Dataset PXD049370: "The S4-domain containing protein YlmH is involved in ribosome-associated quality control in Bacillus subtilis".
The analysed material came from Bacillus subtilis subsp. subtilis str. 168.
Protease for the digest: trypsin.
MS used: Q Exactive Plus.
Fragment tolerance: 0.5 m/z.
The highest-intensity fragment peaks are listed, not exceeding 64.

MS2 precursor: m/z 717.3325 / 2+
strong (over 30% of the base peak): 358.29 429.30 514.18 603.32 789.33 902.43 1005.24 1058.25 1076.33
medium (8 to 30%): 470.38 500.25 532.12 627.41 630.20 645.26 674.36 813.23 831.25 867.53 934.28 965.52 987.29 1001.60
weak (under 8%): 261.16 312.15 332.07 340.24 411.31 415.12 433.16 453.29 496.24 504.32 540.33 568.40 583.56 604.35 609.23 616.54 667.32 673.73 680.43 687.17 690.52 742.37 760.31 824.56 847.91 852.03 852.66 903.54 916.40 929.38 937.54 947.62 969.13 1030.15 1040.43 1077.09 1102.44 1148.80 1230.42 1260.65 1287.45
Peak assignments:
y3: 261.16
b3: 332.07
y4-H2O: 340.24
y4: 358.29
y5-H2O: 411.31
b4-H2O: 415.12
y5: 429.30
b4: 433.16
y6: 500.25
a5: 504.32
b5-H2O: 514.18
b5: 532.12
y7: 603.32
y7 M+1: 604.35
b6-H2O: 627.41
b6: 645.26
y8: 674.36
b7-H2O: 742.37
b7: 760.31
y9: 789.33
b8-H2O: 813.23
b8: 831.25
y10: 902.43
y10 M+1: 903.54
b9-H2O: 916.40
b9: 934.28
b10-H2O: 987.29
y11: 1001.60
b10: 1005.24
b11: 1076.33
y12: 1102.44
b13: 1230.42
b14: 1287.45
Shortlist:
* SDETVLDACAAPGGK, probability 99%
PTMs: none; Elemental formula: C58H96N16O24S; Calculated mass: 1432.6504 Da; Mass error: +0.0 ppm; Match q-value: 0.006; From protein: Probable ribosomal RNA small subunit methyltransferase B (rsmB, P94464); Precursor neutral mass: 1432.650 Da; Order not shown by the fragments: S1-E3